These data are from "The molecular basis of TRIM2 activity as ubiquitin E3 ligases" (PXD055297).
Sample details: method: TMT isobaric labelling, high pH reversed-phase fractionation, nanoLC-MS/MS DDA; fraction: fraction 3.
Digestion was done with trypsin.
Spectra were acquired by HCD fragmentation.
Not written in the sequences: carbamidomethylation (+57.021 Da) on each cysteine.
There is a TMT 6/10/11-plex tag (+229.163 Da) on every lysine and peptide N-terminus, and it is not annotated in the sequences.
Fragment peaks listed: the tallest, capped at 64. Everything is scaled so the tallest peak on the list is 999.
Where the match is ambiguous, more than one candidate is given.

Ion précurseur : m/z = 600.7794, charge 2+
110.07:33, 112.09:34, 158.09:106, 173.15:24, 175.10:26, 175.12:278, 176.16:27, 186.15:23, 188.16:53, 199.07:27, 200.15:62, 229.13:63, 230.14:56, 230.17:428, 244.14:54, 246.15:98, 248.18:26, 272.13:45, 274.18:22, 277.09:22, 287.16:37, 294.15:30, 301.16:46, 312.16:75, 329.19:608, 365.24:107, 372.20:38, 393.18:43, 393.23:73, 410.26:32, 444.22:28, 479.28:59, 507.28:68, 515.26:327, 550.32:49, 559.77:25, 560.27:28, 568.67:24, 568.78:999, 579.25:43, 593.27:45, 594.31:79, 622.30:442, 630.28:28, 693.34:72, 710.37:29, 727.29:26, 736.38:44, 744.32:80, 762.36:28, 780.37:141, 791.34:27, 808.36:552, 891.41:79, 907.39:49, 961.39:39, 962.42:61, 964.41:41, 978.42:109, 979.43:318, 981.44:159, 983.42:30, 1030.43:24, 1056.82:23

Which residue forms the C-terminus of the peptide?
Arginine, R.

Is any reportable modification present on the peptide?
Yes. What should be reported: oxidation on M6.

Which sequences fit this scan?
YNDADM[Oxidation]AR
Chance of being right: 99%

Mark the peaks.
112.09: immonium R-NH3, 158.09: y1-NH3+, 175.12: y1+, 229.13: y2-NH3+, 230.17: tag ion, 246.15: y2+, 329.19: y3-CH4SO+, 365.24: a1+, 393.18: y3+, 393.23: b1+, 444.22: y4-CH4SO+, 479.28: a2+, 507.28: b2+, 515.26: y5-CH4SO+, 568.78: precursor-CH4SO++, 579.25: y5+, 594.31: a3+, 622.30: b3+, 630.28: y6-CH4SO+, 693.34: b4+, 744.32: y7-CH4SO+, 780.37: a5+, 791.34: b5-NH3+, 808.36: b5+, 891.41: b6-CH4SO+

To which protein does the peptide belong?
LRP chaperone MESD (MESD, Q14696, Homo sapiens), residues 58 to 65 (other genes whose proteins hold it: 1).

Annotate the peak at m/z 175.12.
The signal at m/z 175.12 is annotated y1+: the last residue (R), charge 1+.

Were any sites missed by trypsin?
No, none.